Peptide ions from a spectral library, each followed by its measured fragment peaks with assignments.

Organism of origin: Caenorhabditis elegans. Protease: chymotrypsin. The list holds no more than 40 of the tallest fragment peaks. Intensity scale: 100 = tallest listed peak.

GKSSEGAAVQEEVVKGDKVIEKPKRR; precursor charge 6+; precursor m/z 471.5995
171.113 7 int AV
175.119 14 y(1)
186.124 9 b(2)
228.135 10 int VQ
241.082 13
258.109 6 int QE
370.125 13
468.211 7
528.243 7 b(6)-H2O
546.253 22 b(6)
556.370 18 y(4)
589.296 7 a(7)
599.280 9 b(7)-H2O
617.291 30 b(7)
670.317 10 b(8)-H2O
674.062 30
688.327 30 b(8)
813.507 14 y(6)
926.592 41 y(7)
942.613 22
1025.661 25 y(8)
1153.756 33 y(9)
1268.783 7 y(10)
1325.805 77 y(11)
1436.877 14 y(12)-NH3
1453.900 82 y(12)
1535.950 8 y(13)-NH3
1552.968 65 y(13)
1652.037 36 y(14)
1763.072 15 y(15)-H2O
1781.080 35 y(15)
1892.114 21 y(16)-H2O
1910.122 50 y(16)
2003.153 27
2020.173 56 y(17)-H2O
2021.161 100 y(17)-NH3
2038.182 33 y(17)
2051.381 27
2102.216 7
2137.252 10 y(18)
Probability correct: 99%